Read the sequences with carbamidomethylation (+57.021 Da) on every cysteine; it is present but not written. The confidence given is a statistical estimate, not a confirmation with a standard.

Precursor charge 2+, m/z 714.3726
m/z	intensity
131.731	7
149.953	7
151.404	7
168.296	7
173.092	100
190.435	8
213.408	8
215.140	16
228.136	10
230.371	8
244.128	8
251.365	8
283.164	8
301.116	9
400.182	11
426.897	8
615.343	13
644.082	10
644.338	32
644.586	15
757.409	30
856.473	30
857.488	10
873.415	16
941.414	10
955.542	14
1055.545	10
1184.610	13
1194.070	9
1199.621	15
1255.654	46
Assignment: SLDKEAIVVNDAPG 0.90
Modifications: none | Elemental formula: C61H102N16O23 | Error: +0.2 ppm | Share of listed intensity explained: 52% | Bonds covered: 5 of 13 | Observed mass: 1426.731 Da
Peak annotations: y2 = 173.092, y3 = 244.128, internal NDA = 301.116, internal VNDA = 400.182, b7 = 757.409, b8 = 856.473, b9 = 955.542, b11 = 1184.610, b12 = 1255.654

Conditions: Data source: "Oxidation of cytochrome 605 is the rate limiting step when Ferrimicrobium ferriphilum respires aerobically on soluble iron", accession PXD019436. The sample was taken from Ferrimicrobium acidiphilum DSM 19497. Experimental condition: strain: DSM 19497; material: cells. Peptides were generated by digestion with trypsin. How were the spectra acquired? On Orbitrap Fusion, using HCD.